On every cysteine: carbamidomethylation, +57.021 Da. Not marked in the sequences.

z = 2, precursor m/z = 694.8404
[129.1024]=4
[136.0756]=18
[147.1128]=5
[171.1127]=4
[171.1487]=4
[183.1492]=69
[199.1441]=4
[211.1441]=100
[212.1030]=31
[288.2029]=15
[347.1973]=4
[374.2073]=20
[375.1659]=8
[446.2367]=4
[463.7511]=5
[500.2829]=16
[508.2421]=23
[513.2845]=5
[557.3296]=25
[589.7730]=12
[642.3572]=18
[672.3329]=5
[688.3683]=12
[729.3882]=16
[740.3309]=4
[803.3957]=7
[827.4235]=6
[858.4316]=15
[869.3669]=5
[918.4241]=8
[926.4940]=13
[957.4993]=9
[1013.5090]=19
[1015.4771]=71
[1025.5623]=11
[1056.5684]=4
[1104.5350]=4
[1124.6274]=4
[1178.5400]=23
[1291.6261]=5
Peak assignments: 129.10 is y1-H2O, 136.08 is immonium Y, 147.11 is y1, 183.15 is a2, 211.14 is b2, 374.21 is b3, 508.24 is y9++, 557.33 is y5, 589.77 is y10++, 688.37 is y6, 803.40 is y7, 918.42 is y8, 1015.48 is y9, 1178.54 is y10, 1291.63 is y11
ID: PLYPDDMPLAEK, high, 99%
Modifications: none
Calculated mass: 1387.6694 Da
Precursor error: -2.2 ppm
Explained intensity: 63%
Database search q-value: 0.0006
Neutral mass: 1387.666 Da
Residues whose order the peaks leave open: P8-E11

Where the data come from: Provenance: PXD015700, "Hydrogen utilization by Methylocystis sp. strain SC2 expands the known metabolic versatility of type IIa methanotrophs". The sample was prepared from Methylocystis hydrogenophila. Sample conditions: strain: SC2; material: cells. The proteins were cleaved with trypsin. Spectra were acquired on Q Exactive.